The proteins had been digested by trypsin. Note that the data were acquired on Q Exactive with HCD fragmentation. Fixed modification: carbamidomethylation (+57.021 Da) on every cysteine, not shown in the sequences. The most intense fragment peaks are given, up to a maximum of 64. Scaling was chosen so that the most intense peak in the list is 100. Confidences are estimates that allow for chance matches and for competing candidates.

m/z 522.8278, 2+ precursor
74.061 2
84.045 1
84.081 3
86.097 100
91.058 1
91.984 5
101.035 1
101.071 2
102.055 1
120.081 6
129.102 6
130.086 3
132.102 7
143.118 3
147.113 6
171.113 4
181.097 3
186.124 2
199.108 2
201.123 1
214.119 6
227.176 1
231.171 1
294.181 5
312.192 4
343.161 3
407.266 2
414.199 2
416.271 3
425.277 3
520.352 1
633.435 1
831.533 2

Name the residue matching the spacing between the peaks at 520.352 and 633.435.
Here the gap is 113.083, a match for leucine or isoleucine (L/I) with its residue mass of 113.084.

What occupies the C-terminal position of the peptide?
Lysine, K.

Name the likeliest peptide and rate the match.
[+43.0058]-GIPTLLLFK, probability 90%

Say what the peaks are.
147.11 → y1
294.18 → y2
407.27 → y3
520.35 → y4
633.44 → y5
831.53 → y7
416.27 → y7^2+
101.04 → b1
214.12 → b2
129.10 → y1-18
130.09 → y1-17
186.12 → a2
171.11 → int(PT-28)
181.10 → int(PT-18)
199.11 → int(PT)
227.18 → int(LL)
312.19 → int(IPT)
425.28 → int(IPTL)
74.06 → imm(T)
84.08 → imm(K-17)
86.10 → imm(L/I)
120.08 → imm(F)

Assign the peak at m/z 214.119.
The peak at m/z 214.119 is the ion b2, which here means the first 2 residues (GI), charge 1+.